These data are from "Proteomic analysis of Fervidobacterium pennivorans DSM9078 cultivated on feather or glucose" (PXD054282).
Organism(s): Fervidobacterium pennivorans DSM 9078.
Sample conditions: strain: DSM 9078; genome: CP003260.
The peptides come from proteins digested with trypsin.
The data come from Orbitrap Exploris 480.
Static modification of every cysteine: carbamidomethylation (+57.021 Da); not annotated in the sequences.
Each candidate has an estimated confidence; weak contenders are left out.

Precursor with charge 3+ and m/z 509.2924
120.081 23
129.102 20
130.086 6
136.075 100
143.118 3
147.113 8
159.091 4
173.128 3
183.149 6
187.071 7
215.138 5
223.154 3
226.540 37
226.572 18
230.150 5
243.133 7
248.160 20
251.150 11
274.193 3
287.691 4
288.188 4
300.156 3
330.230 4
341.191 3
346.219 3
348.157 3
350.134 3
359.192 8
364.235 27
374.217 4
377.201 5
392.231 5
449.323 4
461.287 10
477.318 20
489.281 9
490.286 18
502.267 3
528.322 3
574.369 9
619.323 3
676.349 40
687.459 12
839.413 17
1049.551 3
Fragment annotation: 147.11 y1 +K, 248.16 y2 +T, 377.20 y3 +E, 490.29 y4 +L, 619.32 y5 +E, 676.35 y6 +G, 839.41 y7 +Y, 1049.55 y9 +PL, 364.24 b3 +ILH, 477.32 b4 +L, 574.37 b5 +P, 287.69 b5++, 687.46 b6 +L, 129.10 y1-H2O, 130.09 y1-NH3, 230.15 y2-H2O, 359.19 y3-H2O, 346.22 b3-H2O, 449.32 a4, 187.07 internal-GE, 215.14 internal-EL-CO, 223.15 internal-LH-CO, 243.13 internal-EL, 251.15 internal-LH, 300.16 internal-GEL, 350.13 internal-YGE, 461.29 internal-LHLP, 136.08 immonium Y
Peptide matches:
* ILHLPLYGELETK | 99%
PTMs: none; Monoisotopic mass: 1524.8552 Da; Cleavages seen: 10 of 12; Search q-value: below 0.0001; Protein match: PLP-dependent enzyme possibly involved in cell wall biogenesis (Ferpe_1104, H9UCG5)